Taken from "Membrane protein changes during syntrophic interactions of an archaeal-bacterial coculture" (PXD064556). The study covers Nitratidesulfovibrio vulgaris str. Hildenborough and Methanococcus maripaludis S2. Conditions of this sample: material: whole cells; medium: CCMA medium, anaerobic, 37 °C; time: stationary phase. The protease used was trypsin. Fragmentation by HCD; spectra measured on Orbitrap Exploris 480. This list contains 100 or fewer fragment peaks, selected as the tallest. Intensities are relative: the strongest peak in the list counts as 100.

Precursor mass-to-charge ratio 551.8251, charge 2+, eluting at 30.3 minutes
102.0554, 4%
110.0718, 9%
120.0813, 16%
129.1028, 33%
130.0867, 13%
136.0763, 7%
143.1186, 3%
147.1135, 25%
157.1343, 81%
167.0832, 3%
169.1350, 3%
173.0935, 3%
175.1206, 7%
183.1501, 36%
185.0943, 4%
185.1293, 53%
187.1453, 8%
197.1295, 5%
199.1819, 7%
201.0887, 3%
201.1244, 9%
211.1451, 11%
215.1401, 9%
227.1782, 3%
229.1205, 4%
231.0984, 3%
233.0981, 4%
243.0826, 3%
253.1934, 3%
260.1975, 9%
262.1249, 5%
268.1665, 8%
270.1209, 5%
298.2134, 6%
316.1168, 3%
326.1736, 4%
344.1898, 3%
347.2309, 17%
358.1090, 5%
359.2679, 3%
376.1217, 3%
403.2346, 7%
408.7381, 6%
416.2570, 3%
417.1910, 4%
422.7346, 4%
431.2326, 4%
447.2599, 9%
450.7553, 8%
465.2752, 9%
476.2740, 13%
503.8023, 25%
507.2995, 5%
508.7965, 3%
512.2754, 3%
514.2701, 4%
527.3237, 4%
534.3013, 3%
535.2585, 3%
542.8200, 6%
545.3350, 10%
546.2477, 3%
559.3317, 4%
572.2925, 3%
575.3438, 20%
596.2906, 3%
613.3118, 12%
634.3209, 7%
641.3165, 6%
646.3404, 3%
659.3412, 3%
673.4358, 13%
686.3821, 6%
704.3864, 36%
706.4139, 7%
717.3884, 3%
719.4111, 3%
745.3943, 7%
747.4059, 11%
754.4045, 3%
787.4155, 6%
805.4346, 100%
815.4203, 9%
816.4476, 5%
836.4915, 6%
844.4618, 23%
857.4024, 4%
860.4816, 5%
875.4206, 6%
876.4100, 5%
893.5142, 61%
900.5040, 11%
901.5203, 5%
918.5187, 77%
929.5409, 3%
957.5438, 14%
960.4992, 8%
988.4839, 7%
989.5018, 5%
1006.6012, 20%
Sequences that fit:
1) ALLTEVESLK (near certain, 99%)
PTMs: none | Error: +6.8 ppm | Intensity explained: 51% | Backbone bonds with an ion: 8 of 9 | Source protein: Serine--tRNA ligase (serS, Q72FH6) | Residues: 39-48 | Observed mass: 1101.636 Da | Order not shown by the fragments: A1-L2
Peak identities:
147.1135	y1
260.1975	y2
347.2309	y3
476.2740	y4
575.3438	y5
704.3864	y6
805.4346	y7
918.5187	y8
185.1293	b2
298.2134	b3
129.1028	y1-H2O
130.0867	y1-NH3
686.3821	y6-H2O
900.5040	y8-H2O
450.7553	y8-H2O++
507.2995	y9-H2O++
157.1343	a2
542.8200	precursor-H2O++
187.1453	int. LT-CO
197.1295	int. LT-H2O
199.1819	int. LL-CO
201.1244	int. SL
215.1401	int. LT
227.1782	int. LL
229.1205	int. EV
231.0984	int. TE
102.0554	imm E